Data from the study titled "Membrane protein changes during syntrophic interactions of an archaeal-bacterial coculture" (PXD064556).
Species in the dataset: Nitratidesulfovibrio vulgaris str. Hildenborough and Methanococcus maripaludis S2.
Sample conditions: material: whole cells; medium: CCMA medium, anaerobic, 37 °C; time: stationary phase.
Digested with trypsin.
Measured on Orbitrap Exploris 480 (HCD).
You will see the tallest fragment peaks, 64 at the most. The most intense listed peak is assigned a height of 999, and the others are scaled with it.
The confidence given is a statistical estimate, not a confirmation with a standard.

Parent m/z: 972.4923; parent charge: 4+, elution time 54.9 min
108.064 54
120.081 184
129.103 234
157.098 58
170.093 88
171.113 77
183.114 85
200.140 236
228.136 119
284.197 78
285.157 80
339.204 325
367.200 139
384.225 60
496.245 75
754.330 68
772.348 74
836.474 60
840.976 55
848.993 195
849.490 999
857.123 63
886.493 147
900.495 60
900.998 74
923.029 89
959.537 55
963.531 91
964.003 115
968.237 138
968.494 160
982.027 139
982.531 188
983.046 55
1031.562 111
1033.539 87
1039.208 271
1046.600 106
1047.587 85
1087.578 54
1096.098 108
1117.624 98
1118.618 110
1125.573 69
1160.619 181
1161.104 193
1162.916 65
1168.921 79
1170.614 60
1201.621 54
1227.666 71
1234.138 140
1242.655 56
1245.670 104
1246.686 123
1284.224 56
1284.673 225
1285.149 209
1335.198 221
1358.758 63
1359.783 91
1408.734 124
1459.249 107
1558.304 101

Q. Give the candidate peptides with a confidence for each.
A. QVGVESGDPTTFTTFEEVYEATKKQLDHLFNISR, 99%

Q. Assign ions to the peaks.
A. y26^3 = 1039.208, a2 = 200.140, int. VG-CO = 129.103, y21^2 = 1284.673, y22^2 = 1335.198, y16^2 13C = 982.531, immonium F = 120.081, y19^2 = 1160.619, precursor-NH3^4 13C = 968.494, y7 = 886.493, y20^2 = 1234.138, b4-NH3 = 367.200, y16^2 = 982.027, precursor-NH3^4 = 968.237, y23^2 = 1408.734, b2 = 228.136, y17^2 = 1031.562, y18^2 = 1096.098, y24^2 = 1459.249, y26^2 = 1558.304, b3 = 285.157, b5-NH3 = 496.245, b8 = 772.348, y15^2 13C = 900.998, y29^3 = 1125.573, b8-H2O = 754.330, b4 = 384.225, y15^2 = 900.495, int. VG = 157.098, y10 = 1242.655, y18-NH3^2 = 1087.578, y31^3 = 1201.621

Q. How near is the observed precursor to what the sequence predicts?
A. The m/z should be 972.4838 in theory, so the error is +8.7 ppm.

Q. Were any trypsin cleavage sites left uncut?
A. Yes; the enzyme missed 2, after K23 and K24.

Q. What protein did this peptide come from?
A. Formate acetyltransferase, putative (DVU_2272, Q729S7, Nitratidesulfovibrio vulgaris), residues 498 to 531.